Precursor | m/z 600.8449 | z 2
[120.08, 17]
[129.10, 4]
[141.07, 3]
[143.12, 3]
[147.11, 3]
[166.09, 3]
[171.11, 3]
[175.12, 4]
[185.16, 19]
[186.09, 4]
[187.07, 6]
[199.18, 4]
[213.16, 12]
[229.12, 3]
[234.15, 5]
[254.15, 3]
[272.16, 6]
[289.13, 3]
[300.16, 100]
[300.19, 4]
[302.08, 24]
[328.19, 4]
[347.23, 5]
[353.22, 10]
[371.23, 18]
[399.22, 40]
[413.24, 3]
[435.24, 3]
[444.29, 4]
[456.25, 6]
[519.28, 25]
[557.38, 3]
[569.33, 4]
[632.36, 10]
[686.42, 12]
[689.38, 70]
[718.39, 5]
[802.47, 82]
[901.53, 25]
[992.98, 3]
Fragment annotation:
  147.11 y1 +K
  234.15 y2 +S
  347.23 y3 +L
  519.28 y5 +GD
  632.36 y6 +I
  689.38 y7 +G
  802.47 y8 +I
  901.53 y9 +V
  187.07 b2 +AD
  300.16 b3 +L
  399.22 b4 +V
  569.33 b6 +IG
  129.10 y1-H2O
  272.16 a3
  371.23 a4
  143.12 internal IG-CO
  171.11 internal IG
  185.16 internal LV-CO
  213.16 internal LV
  229.12 internal DL
  328.19 internal DLV
Ranked matches: {"ADLVIGIGDLSK": "99%"}
Calculated mass: 1199.6762 Da
Explained intensity: 79%
Precursor neutral mass: 1199.675 Da
Order not fixed by the main ion series: A1-D2, G8-D9

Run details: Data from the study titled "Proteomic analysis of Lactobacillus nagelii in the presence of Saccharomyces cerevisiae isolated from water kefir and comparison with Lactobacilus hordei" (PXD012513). Proteins were subjected to digestion with trypsin. Acquisition: HCD on Q Exactive HF.